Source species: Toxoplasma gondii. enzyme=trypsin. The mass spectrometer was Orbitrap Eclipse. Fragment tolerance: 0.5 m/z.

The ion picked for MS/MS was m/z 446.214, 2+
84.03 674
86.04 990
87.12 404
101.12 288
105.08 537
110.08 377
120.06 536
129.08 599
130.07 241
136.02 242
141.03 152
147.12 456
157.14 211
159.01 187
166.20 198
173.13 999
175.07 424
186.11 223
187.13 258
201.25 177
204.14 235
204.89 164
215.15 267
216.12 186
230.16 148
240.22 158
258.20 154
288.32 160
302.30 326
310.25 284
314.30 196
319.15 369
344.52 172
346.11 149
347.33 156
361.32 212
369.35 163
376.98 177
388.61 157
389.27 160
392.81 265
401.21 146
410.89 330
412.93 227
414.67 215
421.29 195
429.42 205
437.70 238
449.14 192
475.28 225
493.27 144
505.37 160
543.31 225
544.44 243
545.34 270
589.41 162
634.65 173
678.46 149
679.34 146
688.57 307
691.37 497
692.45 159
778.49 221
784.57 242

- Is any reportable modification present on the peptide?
  Negative.

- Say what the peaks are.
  {"y1 +K": 147.12, "y2 +G": 204.14, "y3 +D": 319.15, "y4 +W": 505.37, "y6 +GE": 691.37, "b2 +SL": 201.25, "b3 +G": 258.20, "b6 +EWD": 688.57, "y1-H2O": 129.08, "y2-H2O": 186.11, "y2-NH3": 187.13, "b3-H2O": 240.22, "a2": 173.13, "a3": 230.16, "imm L/I": 86.04, "imm W": 159.01, "y6 isotope": 692.45}

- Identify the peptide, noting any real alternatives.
  SLGEWDGK - 0.99

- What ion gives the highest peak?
  It is a2 at m/z 173.13: the first 2 residues (SL), charge 1+, minus CO.

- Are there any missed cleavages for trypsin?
  No missed cleavages.